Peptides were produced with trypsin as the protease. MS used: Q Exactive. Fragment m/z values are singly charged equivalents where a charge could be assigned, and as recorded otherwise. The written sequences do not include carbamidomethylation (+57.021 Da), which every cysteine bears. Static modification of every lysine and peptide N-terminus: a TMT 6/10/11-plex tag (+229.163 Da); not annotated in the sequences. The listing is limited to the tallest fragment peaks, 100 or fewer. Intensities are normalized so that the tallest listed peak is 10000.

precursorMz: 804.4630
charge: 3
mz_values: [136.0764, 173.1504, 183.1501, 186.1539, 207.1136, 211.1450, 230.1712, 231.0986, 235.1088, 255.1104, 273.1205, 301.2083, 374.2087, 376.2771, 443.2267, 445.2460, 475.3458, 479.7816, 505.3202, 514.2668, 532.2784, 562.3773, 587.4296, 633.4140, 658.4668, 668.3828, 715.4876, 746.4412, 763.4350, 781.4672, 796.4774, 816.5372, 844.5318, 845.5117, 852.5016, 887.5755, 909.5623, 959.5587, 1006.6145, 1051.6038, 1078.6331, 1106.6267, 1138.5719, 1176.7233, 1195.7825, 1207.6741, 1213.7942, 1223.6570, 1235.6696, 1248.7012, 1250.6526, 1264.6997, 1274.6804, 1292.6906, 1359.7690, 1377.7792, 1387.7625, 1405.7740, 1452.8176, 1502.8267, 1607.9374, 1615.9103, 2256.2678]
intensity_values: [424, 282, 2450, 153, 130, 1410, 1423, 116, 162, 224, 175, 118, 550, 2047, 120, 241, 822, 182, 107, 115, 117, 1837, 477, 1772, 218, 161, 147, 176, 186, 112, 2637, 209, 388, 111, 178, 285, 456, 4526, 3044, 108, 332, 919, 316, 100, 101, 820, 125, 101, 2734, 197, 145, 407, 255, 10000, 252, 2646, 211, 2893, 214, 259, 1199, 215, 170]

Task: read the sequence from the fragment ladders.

The precursor at m/z 804.4630, charge 3+, has a neutral mass of 2410.367 Da.

y ladder, starting at 19.018 for water plus a proton, read from the C-terminus:
y1 376.2771: +357.2593 = K(+229.16)
y2 475.3458: +99.0687 = V
y3 562.3773: +87.0315 = S
y4 633.4140: +71.0367 = A
y5 796.4774: +163.0634 = Y
y6 909.5623: +113.0849 = L/I
y7 1006.6145: +97.0522 = P
y9 1176.7233: +170.1088 = a gap that fits A + V, or G + L/I (order open)
Last y ion to whole peptide (MH+): 1234.65 = a gap, left open

b series from the N-terminal end, starting value H+ (1.007):
b1 587.4296: +586.4223 = K(+229.16) with the terminal +229.16
b2 658.4668: +71.0372 = A
b3 715.4876: +57.0208 = G
b4 844.5318: +129.0442 = E
b5 959.5587: +115.0269 = D
b6 1106.6267: +147.0680 = F
b7 1235.6696: +129.0429 = E
b8 1292.6906: +57.0210 = G
b9 1405.7740: +113.0834 = L/I
b10 1502.8267: +97.0527 = P
b11 1615.9103: +113.0836 = L/I

Peptide matched to the spectrum: KAGEDFEGIPIYASVK, computed mass 2410.372 Da. These steps cannot tell L from I.

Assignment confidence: 99%
Peak labels:
  136.0764 immonium Y
  183.1501 int IP-CO
  207.1136 int YA-CO
  211.1450 int IP
  230.1712 tag ion
  235.1088 int YA
  374.2087 int PIY
  376.2771 y1
  445.2460 int PIYA
  475.3458 y2
  532.2784 int PIYAS
  562.3773 y3
  587.4296 b1
  633.4140 y4
  658.4668 b2
  715.4876 b3
  796.4774 y5
  816.5372 a4
  844.5318 b4
  909.5623 y6
  959.5587 b5
  1006.6145 y7
  1078.6331 a6
  1106.6267 b6
  1176.7233 y9
  1207.6741 a7
  1235.6696 b7
  1264.6997 a8
  1274.6804 b8-H2O
  1292.6906 b8
  1377.7792 a9
  1387.7625 b9-H2O
  1405.7740 b9
  1502.8267 b10
  1615.9103 b11